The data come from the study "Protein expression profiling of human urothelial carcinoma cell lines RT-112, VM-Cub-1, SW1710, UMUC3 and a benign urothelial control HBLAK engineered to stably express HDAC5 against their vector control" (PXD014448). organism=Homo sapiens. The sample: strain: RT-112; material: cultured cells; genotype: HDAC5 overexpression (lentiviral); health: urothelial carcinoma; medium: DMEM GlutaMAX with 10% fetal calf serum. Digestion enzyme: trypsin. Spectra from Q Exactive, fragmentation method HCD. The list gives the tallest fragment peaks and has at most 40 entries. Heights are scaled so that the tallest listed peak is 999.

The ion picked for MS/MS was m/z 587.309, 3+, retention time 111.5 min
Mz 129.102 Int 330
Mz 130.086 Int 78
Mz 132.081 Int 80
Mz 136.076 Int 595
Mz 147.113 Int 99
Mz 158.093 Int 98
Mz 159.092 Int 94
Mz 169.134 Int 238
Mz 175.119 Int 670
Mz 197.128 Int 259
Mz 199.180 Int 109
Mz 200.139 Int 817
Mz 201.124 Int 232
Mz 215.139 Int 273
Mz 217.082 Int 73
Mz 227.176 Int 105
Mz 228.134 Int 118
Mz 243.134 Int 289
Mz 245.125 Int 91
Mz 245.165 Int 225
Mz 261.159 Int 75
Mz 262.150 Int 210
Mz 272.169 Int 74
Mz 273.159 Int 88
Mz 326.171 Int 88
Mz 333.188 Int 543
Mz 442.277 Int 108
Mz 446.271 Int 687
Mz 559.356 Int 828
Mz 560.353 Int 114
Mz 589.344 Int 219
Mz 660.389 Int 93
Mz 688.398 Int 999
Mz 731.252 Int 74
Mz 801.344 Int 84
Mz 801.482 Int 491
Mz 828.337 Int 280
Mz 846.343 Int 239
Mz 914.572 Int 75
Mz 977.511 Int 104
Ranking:
* [Carbamidomethyl]-GLGTDEDTLIEILASR (65%)
Neutral mass: 1758.905 Da
Peaks accounted for: 158.093 = y1-NH3+, 175.119 = y1+, 197.128 = internal TL-H2O, 199.180 = internal LI-CO, 200.139 = a2+, 215.139 = internal TL, 217.082 = internal TD, 227.176 = internal LI, 228.134 = b2+, 243.134 = internal IE, 245.125 = y2-NH3+, 262.150 = y2+, 333.188 = y3+, 446.271 = y4+, 559.356 = y5+, 688.398 = y6+, 801.482 = y7+, 828.337 = b8-H2O+, 846.343 = b8+, 914.572 = y8+